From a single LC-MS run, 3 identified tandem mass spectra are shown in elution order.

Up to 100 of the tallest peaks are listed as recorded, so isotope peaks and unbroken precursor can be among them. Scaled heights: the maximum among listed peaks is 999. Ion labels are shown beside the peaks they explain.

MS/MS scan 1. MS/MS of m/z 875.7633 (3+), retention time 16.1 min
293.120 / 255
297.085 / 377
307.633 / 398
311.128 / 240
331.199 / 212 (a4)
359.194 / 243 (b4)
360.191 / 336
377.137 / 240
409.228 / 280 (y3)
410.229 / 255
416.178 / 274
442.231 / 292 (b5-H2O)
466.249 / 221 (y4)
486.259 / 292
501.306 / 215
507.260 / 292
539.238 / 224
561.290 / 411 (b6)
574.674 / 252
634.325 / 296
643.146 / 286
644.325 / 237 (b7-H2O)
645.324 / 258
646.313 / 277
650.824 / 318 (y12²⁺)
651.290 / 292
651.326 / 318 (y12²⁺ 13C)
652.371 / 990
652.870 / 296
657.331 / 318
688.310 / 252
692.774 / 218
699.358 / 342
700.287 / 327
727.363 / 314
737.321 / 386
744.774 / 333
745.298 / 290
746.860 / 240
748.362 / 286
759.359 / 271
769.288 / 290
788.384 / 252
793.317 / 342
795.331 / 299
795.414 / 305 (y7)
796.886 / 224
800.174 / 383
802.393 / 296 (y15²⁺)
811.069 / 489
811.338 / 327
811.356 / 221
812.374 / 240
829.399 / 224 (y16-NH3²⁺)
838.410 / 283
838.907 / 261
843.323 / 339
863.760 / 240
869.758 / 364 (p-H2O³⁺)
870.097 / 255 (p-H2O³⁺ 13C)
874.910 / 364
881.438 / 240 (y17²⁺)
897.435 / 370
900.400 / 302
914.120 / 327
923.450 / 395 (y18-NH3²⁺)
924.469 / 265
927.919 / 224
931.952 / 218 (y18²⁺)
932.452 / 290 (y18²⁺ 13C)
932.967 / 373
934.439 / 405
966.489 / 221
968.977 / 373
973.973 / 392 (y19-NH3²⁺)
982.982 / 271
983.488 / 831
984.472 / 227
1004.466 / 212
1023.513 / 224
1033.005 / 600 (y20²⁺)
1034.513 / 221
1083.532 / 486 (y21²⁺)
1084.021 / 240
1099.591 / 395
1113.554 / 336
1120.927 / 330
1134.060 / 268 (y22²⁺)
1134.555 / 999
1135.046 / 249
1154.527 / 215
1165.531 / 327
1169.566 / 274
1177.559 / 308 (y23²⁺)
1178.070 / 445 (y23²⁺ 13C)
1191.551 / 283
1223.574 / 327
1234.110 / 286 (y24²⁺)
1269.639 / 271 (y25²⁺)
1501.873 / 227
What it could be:
* SALSTTTTTSATTTTTTTTVETGPHR [99%]
Modifications: none; Measured neutral mass: 2624.268 Da; Stretches of unproven order: S10-A11, V20-T22, P24-R26

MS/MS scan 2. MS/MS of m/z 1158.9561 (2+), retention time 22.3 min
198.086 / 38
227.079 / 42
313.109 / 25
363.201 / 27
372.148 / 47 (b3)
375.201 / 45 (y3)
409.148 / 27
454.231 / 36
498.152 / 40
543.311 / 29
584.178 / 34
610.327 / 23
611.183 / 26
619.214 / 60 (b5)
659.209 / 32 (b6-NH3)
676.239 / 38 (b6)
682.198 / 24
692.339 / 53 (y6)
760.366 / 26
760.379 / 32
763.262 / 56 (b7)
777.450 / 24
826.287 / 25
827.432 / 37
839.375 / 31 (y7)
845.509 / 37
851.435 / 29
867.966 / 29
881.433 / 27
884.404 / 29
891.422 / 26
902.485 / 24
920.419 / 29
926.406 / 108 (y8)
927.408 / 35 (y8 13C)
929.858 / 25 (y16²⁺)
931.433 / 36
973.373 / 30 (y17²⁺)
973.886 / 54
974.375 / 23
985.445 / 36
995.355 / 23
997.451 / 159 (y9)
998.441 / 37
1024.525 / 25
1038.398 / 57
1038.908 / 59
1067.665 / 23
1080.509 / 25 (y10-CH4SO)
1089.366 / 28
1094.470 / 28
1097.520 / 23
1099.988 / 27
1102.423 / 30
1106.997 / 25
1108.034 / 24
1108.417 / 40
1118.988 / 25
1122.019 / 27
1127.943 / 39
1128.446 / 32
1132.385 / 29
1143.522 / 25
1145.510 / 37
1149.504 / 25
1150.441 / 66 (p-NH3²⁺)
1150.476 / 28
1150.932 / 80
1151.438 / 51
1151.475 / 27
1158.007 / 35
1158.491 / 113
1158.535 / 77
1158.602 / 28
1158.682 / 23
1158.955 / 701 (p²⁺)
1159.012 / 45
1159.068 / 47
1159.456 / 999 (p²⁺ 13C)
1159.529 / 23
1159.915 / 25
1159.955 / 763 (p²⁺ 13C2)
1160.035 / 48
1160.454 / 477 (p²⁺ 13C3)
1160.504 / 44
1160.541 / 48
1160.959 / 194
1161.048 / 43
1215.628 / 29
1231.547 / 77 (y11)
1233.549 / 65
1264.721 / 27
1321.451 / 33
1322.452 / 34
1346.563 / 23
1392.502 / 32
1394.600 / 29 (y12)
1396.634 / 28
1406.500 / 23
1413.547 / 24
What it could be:
* NQESC[+57.0215]GSC[+57.0215]YSFASM[+15.9949]GM[+15.9949]LEAR [99%]
Modifications: carbamidomethylation on C5, carbamidomethylation on C8, oxidation on M14 and oxidation on M16; Measured neutral mass: 2315.898 Da; Stretches of unproven order: N1-E3, S10-F11, G15-L17, E18-R20

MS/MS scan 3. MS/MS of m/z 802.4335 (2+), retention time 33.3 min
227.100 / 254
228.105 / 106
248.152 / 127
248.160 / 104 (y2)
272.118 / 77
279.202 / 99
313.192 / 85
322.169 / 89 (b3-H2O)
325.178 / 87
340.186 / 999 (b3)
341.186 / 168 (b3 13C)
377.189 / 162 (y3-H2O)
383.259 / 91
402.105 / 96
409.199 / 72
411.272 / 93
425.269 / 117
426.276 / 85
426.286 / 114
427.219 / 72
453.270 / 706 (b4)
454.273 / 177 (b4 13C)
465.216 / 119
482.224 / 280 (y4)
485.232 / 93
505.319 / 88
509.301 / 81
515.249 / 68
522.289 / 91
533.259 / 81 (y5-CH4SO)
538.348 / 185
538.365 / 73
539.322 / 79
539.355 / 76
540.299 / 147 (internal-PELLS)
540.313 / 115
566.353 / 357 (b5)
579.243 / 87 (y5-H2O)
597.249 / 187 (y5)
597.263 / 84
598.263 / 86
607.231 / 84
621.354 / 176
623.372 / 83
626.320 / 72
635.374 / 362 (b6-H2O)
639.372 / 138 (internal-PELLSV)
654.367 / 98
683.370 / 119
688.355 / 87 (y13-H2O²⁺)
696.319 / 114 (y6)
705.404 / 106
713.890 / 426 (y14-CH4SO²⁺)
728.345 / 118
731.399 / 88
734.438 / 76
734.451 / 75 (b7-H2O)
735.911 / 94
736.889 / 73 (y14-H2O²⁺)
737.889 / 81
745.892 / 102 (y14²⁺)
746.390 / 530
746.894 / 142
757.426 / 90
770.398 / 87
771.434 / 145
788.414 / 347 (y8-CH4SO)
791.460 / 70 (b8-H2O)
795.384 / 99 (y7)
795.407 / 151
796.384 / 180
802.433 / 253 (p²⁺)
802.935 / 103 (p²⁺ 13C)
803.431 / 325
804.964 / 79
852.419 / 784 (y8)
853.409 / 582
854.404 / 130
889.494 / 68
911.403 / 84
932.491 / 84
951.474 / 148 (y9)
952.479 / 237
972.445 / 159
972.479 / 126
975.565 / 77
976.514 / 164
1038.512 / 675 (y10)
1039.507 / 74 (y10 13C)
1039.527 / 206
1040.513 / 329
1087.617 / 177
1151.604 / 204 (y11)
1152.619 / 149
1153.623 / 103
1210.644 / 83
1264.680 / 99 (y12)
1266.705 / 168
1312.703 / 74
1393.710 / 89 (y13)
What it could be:
* IPELLSVGVVDSM[+15.9949]TK [99%]
Modifications: oxidation on M13; Measured neutral mass: 1602.852 Da; Stretches of unproven order: S12-M13, T14-K15

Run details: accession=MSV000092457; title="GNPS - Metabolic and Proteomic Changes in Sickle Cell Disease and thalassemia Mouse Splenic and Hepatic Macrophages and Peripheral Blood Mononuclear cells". Derived from Mus musculus. The study asks how macrophage metabolism and proteome are reprogrammed in two mouse models of beta-globin disorders: Berkeley sickle cell mice (Berk-ss) and beta-thalassemia mice (Hbbth3/+). Both are compared with background C57BL6/J mice. Spleen macrophages, liver macrophages and peripheral blood mononuclear cells were profiled by metabolomics and proteomics. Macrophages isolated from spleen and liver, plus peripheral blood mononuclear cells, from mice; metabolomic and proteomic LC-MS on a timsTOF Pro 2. Sample conditions: material: spleen macrophages; health: beta-thalassemia; genotype: Hbbth3/+ (heterozygous beta1/beta2 globin deletion). The proteins were cleaved with trypsin. Recorded on timsTOF Pro 2.